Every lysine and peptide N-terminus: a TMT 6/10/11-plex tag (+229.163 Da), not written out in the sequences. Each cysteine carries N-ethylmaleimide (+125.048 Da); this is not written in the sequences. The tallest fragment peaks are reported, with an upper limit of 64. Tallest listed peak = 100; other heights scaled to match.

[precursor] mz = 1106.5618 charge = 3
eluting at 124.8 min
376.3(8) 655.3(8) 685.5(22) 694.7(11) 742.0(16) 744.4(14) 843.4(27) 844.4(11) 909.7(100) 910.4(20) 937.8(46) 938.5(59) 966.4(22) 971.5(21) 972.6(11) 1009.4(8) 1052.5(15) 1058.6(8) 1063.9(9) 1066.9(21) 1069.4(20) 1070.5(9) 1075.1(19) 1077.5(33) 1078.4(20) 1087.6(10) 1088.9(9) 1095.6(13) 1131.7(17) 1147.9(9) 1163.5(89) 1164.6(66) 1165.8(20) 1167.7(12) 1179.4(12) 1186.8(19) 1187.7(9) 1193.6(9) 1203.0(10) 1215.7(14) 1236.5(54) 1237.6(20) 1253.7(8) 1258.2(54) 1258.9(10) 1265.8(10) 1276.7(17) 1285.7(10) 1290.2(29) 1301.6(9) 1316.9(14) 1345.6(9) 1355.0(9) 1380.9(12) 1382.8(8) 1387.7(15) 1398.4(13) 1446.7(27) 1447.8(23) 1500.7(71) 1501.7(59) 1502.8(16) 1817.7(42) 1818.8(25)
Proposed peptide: SEIANVQSGANSLPCSELPCDLSFK, almost certain, 99%
Mods: only the fixed ones
Chemical formula: C138[13C]8H231N33[15N]2O48S2
Precursor error: +8.3 ppm
Cleavages seen: 13 of 24
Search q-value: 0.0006
Protein match: Reticulon-4 (Rtn4, Q99P72)
Annotated peaks:
376.3	y1
685.5	b12-H2O++
742.0	b13-H2O++
744.4	b5
843.4	b6
844.4	b6 13C
909.7	y12++
966.4	y13++
971.5	b7
972.6	b7 13C
1009.4	y14++
1058.6	b8
1066.9	y15++
1087.6	a9
1163.5	y7
1164.6	y7 13C
1276.7	y8
1345.6	b22-H2O++
1355.0	b22++
1387.7	b12
1398.4	b23++
1500.7	b13
1501.7	b13 13C
1817.7	y12
1818.8	y12 13C

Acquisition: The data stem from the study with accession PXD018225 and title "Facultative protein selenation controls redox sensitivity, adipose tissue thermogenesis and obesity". The sample material stems from Mus musculus. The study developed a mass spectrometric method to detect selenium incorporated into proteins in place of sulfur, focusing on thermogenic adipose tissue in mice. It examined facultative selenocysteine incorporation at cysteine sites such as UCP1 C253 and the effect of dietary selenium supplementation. Enzyme used for proteolysis: trypsin. Precursors were fragmented using CID; instrument: LTQ Orbitrap Velos. Fragments were measured at unit resolution, so match them within 0.5 m/z.